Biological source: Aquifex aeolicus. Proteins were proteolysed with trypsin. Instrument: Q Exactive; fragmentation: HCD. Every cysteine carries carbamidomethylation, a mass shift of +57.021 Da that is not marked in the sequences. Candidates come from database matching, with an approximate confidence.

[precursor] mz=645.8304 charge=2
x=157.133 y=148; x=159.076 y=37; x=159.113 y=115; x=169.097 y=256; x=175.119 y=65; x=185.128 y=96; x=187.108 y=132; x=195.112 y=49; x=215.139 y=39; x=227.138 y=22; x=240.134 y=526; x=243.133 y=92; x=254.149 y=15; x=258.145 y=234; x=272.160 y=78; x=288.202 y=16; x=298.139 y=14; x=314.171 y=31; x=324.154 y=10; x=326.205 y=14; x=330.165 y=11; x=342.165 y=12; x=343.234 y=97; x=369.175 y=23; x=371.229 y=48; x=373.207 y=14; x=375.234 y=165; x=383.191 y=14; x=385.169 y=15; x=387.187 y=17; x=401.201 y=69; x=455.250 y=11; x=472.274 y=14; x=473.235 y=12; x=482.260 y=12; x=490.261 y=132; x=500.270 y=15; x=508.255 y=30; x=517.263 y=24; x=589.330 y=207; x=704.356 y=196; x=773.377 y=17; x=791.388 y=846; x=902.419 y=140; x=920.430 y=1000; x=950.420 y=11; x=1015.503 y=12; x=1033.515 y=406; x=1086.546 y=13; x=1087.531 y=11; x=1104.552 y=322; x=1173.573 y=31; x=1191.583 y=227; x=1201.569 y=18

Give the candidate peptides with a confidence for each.
VSALESDVDSLR
Confidence: 0.99

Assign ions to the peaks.
m/z 920.430: y8+
m/z 791.388: y7+
m/z 240.134: b3-H2O+
m/z 1033.515: y9+
m/z 1104.552: y10+
m/z 169.097: b2-H2O+
m/z 258.145: b3+
m/z 1191.583: y11+
m/z 589.330: y5+
m/z 704.356: y6+
m/z 375.234: y3+
m/z 157.133: int AL-CO
m/z 902.419: y8-H2O+
m/z 490.261: y4+
m/z 187.108: b2+
m/z 159.113: a2+
m/z 343.234: a4+
m/z 185.128: int AL
m/z 243.133: int LE
m/z 272.160: int SAL
m/z 401.201: int SALE
m/z 175.119: y1+
m/z 371.229: b4+
m/z 215.139: int LE-CO
m/z 159.076: int SA
m/z 314.171: int ALE
m/z 1173.573: y11-H2O+
m/z 508.255: y9-H2O++
m/z 517.263: y9++
m/z 773.377: y7-H2O+
m/z 288.202: y2+
m/z 500.270: b5+
m/z 254.149: int SAL-H2O
m/z 472.274: a5+
m/z 1086.546: y10-H2O+
m/z 1015.503: y9-H2O+
m/z 482.260: b5-H2O+
m/z 473.235: y4-NH3+
m/z 330.165: int LES
m/z 1087.531: y10-NH3+

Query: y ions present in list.
y1, y2, y3, y4, y5, y6, y7, y8, y9, y10 and y11.